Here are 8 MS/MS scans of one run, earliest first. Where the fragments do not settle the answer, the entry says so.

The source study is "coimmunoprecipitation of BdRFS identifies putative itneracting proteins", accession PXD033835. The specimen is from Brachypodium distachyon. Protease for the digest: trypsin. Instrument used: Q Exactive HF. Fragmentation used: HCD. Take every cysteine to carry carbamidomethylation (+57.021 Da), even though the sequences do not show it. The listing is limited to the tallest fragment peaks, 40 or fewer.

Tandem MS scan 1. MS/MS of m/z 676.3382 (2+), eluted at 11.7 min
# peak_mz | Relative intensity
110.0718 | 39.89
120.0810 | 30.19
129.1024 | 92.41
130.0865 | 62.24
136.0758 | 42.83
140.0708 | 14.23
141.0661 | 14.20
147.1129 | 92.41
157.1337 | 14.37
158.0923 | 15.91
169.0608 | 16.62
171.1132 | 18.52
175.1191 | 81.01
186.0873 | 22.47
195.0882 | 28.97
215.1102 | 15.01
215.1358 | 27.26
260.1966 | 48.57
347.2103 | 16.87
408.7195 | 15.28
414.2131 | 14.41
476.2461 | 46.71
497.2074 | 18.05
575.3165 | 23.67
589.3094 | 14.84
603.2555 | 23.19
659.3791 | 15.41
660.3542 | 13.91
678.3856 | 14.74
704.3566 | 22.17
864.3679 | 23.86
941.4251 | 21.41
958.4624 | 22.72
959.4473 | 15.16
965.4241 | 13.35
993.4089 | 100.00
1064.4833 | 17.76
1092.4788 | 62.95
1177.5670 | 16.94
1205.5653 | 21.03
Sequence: AMREDGGFEVIK (90%)
Annotation: 147.11 [y1] | 260.20 [y2] | 603.26 [b5] | 864.37 [b8] | 993.41 [b9] | 497.21 [b9^2] | 1092.48 [b10] | 1205.57 [b11] | 129.10 [y1-H2O] | 130.09 [y1-NH3] | 1064.48 [a10] | 1177.57 [a11] | 120.08 [F immonium]

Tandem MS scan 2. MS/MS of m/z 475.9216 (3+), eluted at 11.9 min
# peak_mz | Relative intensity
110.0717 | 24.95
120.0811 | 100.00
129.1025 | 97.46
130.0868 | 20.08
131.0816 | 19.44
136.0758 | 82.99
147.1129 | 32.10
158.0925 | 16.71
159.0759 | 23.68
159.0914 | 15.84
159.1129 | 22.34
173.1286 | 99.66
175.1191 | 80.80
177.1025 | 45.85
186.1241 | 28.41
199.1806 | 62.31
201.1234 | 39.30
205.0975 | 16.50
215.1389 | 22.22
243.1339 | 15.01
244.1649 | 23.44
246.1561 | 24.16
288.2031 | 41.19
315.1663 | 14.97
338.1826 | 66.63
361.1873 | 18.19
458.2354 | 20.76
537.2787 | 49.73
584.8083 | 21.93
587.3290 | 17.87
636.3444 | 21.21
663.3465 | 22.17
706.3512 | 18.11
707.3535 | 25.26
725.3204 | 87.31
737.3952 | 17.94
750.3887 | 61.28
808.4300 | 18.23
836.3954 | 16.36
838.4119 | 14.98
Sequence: ASVGFK[Formyl]AGVKDYR (90%)
Annotation: 175.12 [y1] | 338.18 [y2] | 737.40 [y6] | 808.43 [y7] | 584.81 [y10^2] | 159.08 [b2] | 315.17 [b4] | 158.09 [y1-NH3] | 663.35 [y5-NH3] | 131.08 [a2] | 361.19 [GFK[Formyl] internal] | 120.08 [F immonium] | 136.08 [Y immonium]

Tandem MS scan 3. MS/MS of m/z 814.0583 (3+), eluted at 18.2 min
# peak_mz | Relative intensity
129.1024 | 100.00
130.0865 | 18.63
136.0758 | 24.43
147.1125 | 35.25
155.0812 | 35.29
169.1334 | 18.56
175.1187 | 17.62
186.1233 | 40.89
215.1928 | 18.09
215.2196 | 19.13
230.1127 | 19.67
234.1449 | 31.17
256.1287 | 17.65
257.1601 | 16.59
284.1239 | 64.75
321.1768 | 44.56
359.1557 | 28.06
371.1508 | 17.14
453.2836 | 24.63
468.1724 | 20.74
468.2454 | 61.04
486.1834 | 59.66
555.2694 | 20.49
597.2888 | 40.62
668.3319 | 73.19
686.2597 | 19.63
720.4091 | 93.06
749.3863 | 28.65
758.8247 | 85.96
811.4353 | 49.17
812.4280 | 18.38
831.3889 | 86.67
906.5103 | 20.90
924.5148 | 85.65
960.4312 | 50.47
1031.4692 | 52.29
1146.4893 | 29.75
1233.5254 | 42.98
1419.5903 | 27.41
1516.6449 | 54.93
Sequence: GKAPVTQQ[Deamidated]LPGESDAEYAEFSSK (50%) or GKAPVTQ[Deamidated]QLPGESDAEYAEFSSK (50%)
Protein match: NAD-dependent epimerase/dehydratase domain-containing protein (LOC100821428, I1IIN2)
Location: 86-108
Annotation (first sequence): 147.11 [y1] | 234.14 [y2] | 321.18 [y3] | 468.25 [y4] | 597.29 [y5] | 668.33 [y6] | 831.39 [y7] | 960.43 [y8] | 1031.47 [y9] | 1146.49 [y10] | 1233.53 [y11] | 1419.59 [y13] | 1516.64 [y14] | 758.82 [y14^2] | 186.12 [b2] | 257.16 [b3] | 453.28 [b5] | 811.44 [b8] | 924.51 [b9] | 129.10 [y1-H2O] | 130.09 [y1-NH3] | 906.51 [b9-H2O] | 155.08 [PG internal] | 230.11 [TQ internal] | 284.12 [PGE internal] | 359.16 [TQQ[Deamidated] internal] | 486.18 [PGESD internal] | 136.08 [Y immonium]

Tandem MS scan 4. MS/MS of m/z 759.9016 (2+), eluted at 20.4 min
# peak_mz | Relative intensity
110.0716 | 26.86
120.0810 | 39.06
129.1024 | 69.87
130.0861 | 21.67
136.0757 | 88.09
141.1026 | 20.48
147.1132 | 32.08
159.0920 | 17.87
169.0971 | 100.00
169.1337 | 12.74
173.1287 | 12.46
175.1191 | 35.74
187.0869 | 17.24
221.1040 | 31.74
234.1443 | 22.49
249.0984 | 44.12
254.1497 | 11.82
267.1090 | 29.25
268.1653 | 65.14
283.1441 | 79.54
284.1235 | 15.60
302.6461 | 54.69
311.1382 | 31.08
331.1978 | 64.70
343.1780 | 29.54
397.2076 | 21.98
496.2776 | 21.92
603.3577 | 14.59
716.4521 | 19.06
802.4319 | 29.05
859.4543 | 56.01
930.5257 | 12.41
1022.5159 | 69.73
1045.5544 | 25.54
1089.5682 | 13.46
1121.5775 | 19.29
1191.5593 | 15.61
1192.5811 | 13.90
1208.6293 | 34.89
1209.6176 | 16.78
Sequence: LDPAVYGPAESALSK isolated at M+1 (90%)
Protein match: Lipoxygenase (LOC100832776, I1HYA9)
Location: 426-440
Annotation: 147.11 [y1] | 234.14 [y2] | 802.43 [y8] | 859.45 [y9] | 1022.52 [y10] | 1121.58 [y11] | 397.21 [b4] | 496.28 [b5] | 129.10 [y1-H2O] | 130.09 [y1-NH3] | 268.17 [PAV internal] | 284.12 [DPA internal] | 136.08 [Y immonium]

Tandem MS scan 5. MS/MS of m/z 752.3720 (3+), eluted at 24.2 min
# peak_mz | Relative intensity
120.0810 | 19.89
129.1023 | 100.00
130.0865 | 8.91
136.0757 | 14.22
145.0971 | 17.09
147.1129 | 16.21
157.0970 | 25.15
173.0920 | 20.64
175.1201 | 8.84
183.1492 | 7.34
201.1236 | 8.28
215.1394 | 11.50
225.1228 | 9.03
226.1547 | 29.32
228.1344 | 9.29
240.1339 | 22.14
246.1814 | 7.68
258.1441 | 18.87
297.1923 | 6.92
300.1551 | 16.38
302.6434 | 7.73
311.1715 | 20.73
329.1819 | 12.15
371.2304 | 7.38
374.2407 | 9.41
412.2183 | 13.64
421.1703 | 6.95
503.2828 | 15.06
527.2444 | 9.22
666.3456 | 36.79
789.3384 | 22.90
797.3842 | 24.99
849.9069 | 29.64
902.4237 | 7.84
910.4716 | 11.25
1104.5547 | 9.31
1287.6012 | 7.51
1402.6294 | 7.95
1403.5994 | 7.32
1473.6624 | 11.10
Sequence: GVTALDPKAN[Deamidated]DFDLMYEQVK (98%)
Protein match: Phosphoribulokinase (LOC100837995, I1ICV8)
Location: 124-143
Annotation: 147.11 [y1] | 246.18 [y2] | 374.24 [y3] | 503.28 [y4] | 666.35 [y5] | 797.38 [y6] | 910.47 [y7] | 1287.60 [y10] | 1402.63 [y11] | 1473.66 [y12] | 849.91 [y14^2] | 157.10 [b2] | 258.14 [b3] | 329.18 [b4] | 130.09 [y1-NH3] | 240.13 [b3-H2O] | 311.17 [b4-H2O] | 129.10 [a2] | 145.10 [TA-CO internal] | 173.09 [TA internal] | 201.12 [VT internal] | 226.15 [PK internal] | 228.13 [QV internal] | 297.19 [PKA internal] | 300.16 [ALD internal] | 412.22 [DPKA internal] | 421.17 [YEQ internal] | 527.24 [PKAN[Deamidated]D internal] | 120.08 [F immonium] | 136.08 [Y immonium]

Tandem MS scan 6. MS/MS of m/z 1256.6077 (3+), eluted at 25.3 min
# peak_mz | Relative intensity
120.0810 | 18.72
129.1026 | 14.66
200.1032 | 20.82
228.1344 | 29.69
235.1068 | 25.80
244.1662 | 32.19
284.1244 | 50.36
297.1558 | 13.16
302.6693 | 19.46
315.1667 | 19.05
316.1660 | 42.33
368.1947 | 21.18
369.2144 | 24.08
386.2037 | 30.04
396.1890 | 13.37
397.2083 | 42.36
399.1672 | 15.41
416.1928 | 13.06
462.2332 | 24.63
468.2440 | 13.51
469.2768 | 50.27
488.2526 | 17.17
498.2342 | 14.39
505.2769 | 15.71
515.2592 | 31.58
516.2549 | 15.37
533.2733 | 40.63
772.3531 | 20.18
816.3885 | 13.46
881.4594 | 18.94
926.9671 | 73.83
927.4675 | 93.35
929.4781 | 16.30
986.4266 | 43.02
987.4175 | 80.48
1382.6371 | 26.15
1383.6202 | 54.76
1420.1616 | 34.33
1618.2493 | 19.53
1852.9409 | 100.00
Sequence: FSVQAPGEIPYN[Deamidated]GIYYDPPEEEKYVFQHPQPK (90%)
Protein match: 1,4-alpha-glucan branching enzyme (LOC100831694, A0A0Q3I8Q1)
Location: 283-314
Annotation: 244.17 [y2] | 469.28 [y4] | 881.46 [y7] | 1852.94 [y15] | 926.97 [y15^2] | 1420.16 [y23^2] | 1618.25 [y27^2] | 235.11 [b2] | 462.23 [b4] | 533.27 [b5] | 816.39 [b8] | 929.48 [b9] | 129.10 [y1-H2O] | 316.17 [b3-H2O] | 515.26 [b5-H2O] | 516.25 [b5-NH3] | 505.28 [a5] | 200.10 [QA internal] | 228.13 [VQ internal] | 284.12 [PGE internal] | 297.16 [QAP internal] | 315.17 [SVQ internal] | 386.20 [SVQA internal] | 397.21 [PGEI internal] | 120.08 [F immonium] | 927.47 [y15^2 iso1]

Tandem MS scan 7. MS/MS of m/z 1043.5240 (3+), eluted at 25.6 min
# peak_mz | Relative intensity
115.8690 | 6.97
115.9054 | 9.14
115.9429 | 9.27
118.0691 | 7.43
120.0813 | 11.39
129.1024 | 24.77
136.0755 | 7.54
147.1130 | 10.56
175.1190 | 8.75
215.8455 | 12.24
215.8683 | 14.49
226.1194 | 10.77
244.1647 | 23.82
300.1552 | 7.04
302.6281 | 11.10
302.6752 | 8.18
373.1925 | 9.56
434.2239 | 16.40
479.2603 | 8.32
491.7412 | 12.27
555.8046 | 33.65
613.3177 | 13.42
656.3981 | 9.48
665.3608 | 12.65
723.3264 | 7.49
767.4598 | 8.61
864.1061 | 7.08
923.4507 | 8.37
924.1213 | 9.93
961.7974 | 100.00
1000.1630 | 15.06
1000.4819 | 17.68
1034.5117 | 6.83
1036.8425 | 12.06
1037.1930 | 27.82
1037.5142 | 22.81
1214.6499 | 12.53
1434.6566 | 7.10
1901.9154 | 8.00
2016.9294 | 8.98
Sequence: LYMEARPLEEGLAEAIDDGRIGPRDDPK isolated at M+2 (60%)
Annotation: 147.11 [y1] | 244.16 [y2] | 555.80 [y10^2] | 613.32 [y11^2] | 1901.92 [b17] | 2016.93 [b18] | 1037.51 [b19^2] | 129.10 [y1-H2O] | 1000.48 [b18-NH3^2] | 1036.84 [p-H2O^3] | 1037.19 [p-NH3^3] | 300.16 [EGL internal] | 136.08 [Y immonium]

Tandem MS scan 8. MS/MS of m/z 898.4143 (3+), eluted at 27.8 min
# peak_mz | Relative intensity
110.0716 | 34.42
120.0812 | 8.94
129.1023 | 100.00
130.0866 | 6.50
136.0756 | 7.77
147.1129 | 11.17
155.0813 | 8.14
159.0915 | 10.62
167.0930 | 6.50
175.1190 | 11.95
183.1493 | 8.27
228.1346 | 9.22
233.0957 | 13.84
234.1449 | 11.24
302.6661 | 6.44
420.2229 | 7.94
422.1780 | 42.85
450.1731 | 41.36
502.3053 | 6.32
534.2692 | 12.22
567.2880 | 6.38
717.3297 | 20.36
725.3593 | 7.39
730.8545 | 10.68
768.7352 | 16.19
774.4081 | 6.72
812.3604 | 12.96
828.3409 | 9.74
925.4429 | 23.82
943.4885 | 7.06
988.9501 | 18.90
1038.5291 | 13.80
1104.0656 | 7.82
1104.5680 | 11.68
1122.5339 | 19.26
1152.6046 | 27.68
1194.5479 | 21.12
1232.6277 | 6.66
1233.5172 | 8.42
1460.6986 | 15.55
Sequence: AN[Ammonia-loss]SGHPGLPMGCAPMGHILYDEVMR (35%)
Annotation: 175.12 [y1] | 534.27 [y4] | 812.36 [y6] | 925.44 [y7] | 1038.53 [y8] | 1232.63 [y10] | 1460.70 [y12] | 730.85 [y12^2] | 988.95 [y17^2] | 1122.53 [y20^2] | 450.17 [b5] | 717.33 [b8] | 1233.52 [b13] | 828.34 [b17^2] | 1194.55 [b23^2] | 422.18 [a5] | 155.08 [PG internal] | 110.07 [H immonium] | 136.08 [Y immonium]